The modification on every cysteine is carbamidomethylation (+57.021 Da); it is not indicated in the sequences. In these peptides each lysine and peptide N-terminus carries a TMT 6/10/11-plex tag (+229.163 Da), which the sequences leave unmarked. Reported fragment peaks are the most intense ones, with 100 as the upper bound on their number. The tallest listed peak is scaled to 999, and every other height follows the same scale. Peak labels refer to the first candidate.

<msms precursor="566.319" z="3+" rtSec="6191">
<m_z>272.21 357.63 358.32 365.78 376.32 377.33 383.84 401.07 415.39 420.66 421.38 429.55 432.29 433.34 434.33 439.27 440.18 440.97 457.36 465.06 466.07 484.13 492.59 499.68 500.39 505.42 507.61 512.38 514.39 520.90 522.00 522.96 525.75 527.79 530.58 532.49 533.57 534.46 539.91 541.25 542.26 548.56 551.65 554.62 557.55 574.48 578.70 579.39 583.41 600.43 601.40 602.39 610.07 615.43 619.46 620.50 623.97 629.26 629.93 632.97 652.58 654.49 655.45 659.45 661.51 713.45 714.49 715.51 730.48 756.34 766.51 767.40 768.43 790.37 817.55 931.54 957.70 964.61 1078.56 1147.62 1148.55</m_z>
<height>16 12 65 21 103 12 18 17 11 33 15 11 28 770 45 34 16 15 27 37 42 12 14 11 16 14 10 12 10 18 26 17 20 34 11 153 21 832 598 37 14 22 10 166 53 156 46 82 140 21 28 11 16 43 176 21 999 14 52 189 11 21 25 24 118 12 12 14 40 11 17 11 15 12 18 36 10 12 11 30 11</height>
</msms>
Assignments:
mz,ion
376.32,y1
433.34,y2
532.49,y3
619.46,y4
659.45,b4
730.48,b5
931.54,b7
539.91,b8^2
583.41,b9^2
632.97,b10^2
601.40,y4-H2O
457.36,b7-H2O^2
1147.62,b9-H2O
574.48,b9-H2O^2
623.97,b10-H2O^2
661.51,b11^2 or y11-H2O^2
377.33,y1 M+1
434.33,y2 M+1
533.57,y3 M+1
602.39,y4-H2O M+1
620.50,y4 M+1
1148.55,b9-H2O M+1
ID: QPGFASNFSVGK
Confidence: 99%
Formula: C72[13C]8H123N17[15N]2O21
Source protein: Tudor domain-containing protein 7 (TDRD7, Q8NHU6)
Precursor neutral mass: 1695.935 Da
Order taken from the database: Q1-F4, S6-N7

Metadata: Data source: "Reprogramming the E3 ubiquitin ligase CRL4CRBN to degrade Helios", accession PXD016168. Sample origin: Homo sapiens. Sample details: run type: fraction series; strain: Jurkat; material: cells; health: T-cell acute lymphoblastic leukemia cell line; time: 4 hours; tmt channels: vehicle (DMSO) x3, ALV1 1 µM, ALV2 1 µM; fraction: 22. The peptides result from digestion with trypsin. Peptides were fragmented with CID and the spectra were recorded on Orbitrap Fusion Lumos. MS2 resolution: low (0.5 m/z tolerance).